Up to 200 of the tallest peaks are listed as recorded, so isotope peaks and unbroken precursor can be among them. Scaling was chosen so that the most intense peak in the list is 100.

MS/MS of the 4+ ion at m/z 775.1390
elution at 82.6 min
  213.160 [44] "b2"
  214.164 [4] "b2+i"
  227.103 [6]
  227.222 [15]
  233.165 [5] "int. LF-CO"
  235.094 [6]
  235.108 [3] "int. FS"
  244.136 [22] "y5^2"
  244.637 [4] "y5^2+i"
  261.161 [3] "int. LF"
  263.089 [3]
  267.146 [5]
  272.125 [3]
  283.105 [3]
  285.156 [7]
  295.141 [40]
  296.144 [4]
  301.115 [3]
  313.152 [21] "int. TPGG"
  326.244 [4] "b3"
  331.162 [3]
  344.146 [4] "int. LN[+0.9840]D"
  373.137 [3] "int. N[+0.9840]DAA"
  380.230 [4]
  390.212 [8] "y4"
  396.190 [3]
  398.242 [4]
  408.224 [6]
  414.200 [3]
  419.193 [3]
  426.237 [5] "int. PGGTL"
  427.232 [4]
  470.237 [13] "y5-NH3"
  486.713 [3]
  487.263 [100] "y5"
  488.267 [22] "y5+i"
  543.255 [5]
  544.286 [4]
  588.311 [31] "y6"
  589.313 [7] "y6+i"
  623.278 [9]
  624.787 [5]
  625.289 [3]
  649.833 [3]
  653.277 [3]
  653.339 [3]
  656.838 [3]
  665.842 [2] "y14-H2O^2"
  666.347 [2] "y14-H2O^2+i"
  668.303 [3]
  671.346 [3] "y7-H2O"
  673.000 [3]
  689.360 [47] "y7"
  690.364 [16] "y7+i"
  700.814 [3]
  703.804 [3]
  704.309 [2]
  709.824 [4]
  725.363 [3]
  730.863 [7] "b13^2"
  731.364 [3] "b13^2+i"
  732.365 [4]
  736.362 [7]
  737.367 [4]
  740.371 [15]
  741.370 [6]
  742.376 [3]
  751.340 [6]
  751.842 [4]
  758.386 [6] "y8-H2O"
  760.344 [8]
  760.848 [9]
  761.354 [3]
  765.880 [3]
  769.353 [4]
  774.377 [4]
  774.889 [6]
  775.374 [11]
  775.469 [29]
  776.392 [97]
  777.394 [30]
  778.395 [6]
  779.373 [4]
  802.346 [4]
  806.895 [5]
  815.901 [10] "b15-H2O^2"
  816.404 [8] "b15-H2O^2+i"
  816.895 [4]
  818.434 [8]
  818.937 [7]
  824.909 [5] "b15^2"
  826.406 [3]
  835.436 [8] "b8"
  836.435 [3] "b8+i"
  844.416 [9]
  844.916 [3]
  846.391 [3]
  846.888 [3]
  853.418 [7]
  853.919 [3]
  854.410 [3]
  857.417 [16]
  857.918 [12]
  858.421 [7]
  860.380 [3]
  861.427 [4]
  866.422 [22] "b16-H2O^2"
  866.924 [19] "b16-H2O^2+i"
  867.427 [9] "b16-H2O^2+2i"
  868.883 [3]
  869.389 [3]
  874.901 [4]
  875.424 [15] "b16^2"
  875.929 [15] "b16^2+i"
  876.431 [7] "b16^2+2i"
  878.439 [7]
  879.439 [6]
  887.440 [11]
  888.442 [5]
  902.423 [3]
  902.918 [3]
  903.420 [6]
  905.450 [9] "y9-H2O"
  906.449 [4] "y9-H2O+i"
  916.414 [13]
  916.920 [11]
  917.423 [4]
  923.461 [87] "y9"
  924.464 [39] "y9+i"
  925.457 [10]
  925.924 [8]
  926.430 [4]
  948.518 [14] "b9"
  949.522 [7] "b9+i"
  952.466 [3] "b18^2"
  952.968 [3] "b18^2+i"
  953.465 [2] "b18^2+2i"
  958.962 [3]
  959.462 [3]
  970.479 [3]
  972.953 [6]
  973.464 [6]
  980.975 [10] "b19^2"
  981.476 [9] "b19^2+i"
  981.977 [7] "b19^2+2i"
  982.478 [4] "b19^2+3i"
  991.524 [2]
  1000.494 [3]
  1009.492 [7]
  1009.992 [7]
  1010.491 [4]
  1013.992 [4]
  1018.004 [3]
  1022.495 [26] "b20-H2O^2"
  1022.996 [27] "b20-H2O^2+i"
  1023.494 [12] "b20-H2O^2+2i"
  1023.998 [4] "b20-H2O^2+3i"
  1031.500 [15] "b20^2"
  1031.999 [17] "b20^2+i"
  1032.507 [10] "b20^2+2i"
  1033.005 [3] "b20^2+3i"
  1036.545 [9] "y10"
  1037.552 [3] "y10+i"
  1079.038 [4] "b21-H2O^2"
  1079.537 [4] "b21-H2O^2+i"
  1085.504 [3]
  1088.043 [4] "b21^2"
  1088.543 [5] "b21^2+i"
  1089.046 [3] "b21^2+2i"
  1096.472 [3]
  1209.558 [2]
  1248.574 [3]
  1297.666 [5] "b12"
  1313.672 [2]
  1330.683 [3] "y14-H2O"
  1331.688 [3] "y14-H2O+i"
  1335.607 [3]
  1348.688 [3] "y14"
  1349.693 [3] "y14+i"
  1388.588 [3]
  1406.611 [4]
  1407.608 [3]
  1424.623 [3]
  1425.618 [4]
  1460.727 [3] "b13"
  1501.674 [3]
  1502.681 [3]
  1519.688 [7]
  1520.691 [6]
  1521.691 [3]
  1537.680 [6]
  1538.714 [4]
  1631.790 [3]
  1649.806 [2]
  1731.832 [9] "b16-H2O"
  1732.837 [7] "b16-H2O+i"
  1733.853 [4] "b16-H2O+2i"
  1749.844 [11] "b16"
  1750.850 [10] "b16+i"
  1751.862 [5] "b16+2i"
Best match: VILN[+0.9840]DAAHLPHDYSTTPGGTLFSTTPGGTR, 0.90
Mods: deamidation on N4 | Chemical formula: C136H209N37O46 | Calculated mass: 3096.5152 Da | Error: +3.8 ppm | Cleavages seen: 16 of 29 | Precursor neutral mass: 3096.527 Da | Stretches of unproven order: V1-I2, N4-H8, P10-D12, S14-T15, P17-G18, F22-S23, G27-R30

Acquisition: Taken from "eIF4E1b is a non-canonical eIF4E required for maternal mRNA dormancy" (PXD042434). The sample comes from Danio rerio. Proteins were digested with trypsin. Precursor fragmentation: HCD.